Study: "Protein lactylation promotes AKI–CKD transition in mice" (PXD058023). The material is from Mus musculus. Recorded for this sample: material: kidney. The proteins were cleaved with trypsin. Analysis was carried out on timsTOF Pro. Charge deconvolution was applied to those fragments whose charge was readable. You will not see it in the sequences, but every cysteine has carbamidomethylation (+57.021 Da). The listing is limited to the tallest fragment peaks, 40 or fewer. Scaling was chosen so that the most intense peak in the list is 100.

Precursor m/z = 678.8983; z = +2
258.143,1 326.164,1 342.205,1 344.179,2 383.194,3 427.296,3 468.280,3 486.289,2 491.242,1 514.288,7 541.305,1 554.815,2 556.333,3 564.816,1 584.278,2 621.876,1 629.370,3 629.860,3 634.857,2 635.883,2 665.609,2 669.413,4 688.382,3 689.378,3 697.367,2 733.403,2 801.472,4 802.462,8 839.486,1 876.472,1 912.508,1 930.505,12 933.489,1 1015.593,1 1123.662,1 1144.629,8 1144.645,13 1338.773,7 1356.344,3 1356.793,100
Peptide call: VLK(+86.04)ELFGHLSK
Certainty: 90%
Mods: hydroxyisobutyrylation on K3
Theoretical neutral mass: 1355.7813 Da
Precursor error: +0.6 ppm
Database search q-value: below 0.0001
Protein match: Inhibitor of nuclear factor kappa-B kinase subunit alpha (Chuk, Q60680)
Residues: 600-610
Taxon: Mus musculus
Order not shown by the fragments: G7-L9, S10-K11
Peak identities:
b3 427.296
y5 541.305
b4 556.333
y10++ 629.370
b5 669.413
y6 688.382
y7 801.472
y8-H2O 912.508
y8 930.505
b9 1123.662
y9 1144.629
p 1356.793